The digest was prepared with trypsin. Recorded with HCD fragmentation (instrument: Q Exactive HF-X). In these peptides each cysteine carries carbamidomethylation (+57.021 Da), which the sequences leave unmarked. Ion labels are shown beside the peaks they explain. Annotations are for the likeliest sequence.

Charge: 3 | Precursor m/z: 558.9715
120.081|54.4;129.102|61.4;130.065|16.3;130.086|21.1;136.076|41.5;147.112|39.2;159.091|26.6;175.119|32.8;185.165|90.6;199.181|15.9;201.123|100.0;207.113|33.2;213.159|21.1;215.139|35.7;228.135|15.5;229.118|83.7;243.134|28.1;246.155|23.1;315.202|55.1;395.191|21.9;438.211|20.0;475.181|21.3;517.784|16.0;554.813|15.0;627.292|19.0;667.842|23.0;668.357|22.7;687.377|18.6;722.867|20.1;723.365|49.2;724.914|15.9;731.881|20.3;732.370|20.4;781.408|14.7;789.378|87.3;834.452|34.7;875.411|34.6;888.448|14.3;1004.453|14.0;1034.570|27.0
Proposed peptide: unassigned
Observed mass: 1673.893 Da